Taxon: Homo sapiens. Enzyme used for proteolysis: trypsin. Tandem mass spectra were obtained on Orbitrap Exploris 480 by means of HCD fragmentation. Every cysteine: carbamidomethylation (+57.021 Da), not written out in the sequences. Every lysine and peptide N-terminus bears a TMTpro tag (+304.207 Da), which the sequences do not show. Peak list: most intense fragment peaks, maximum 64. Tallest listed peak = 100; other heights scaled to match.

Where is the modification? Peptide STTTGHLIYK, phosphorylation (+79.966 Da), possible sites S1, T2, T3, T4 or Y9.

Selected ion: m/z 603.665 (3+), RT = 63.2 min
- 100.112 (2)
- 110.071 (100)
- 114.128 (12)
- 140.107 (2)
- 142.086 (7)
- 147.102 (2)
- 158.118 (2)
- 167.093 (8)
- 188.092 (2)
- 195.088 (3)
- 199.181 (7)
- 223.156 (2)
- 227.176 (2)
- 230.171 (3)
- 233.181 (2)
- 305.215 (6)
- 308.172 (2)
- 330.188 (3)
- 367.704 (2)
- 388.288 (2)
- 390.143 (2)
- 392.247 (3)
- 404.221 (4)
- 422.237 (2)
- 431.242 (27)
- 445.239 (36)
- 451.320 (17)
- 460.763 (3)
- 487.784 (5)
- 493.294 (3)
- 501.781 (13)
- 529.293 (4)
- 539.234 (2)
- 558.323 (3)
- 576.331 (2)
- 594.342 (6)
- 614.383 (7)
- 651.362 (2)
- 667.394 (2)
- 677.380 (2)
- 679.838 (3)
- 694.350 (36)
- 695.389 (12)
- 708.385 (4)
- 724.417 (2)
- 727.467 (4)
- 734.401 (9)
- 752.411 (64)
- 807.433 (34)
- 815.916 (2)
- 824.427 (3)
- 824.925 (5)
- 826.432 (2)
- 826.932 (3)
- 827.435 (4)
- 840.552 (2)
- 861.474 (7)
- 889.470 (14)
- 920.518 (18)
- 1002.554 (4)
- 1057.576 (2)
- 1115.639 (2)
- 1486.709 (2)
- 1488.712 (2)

Result: site Y9, STTTGHLIY[Phospho]K. Modification at Y9 explains b(6) 2+ at 445.239, y(2) at 694.350 and b(5) at 752.411; modification at T4 does not. b(6) 2+ at 445.239, y(2) at 694.350 and b(5) at 752.411 can be explained by Y9 but not by T3. Supporting ion data: b(6) 2+ at 445.239, y(2) at 694.350 and b(5) at 752.411. Fit: Y9, not T2.

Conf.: 99%
Identified fragments: 110.071 = imm(H); 752.411 = b(5); 445.239 = b(6) 2+; 694.350 = y(2); 807.433 = y(3); 920.518 = y(4); 451.320 = y(1); 889.470 = b(6); 501.781 = b(7) 2+; 695.389 = b(4); 734.401 = b(5)-H2O; 167.093 = internal GH-CO; 861.474 = a(6); 199.181 = internal LI-CO; 305.215 = tag ion; 594.342 = b(3); 404.221 = y(3) 2+; 1002.554 = b(7); 529.293 = y(5) 2+; 558.323 = b(8) 2+; 493.294 = b(2); 392.247 = b(1); 195.088 = internal GH; 460.763 = y(4) 2+; 679.838 = b(9) 2+; 1115.639 = b(8); 308.172 = internal GHL; 576.331 = b(3)-H2O; 667.394 = a(4); 677.380 = b(4)-H2O; 1057.576 = y(5); 724.417 = a(5); 227.176 = internal LI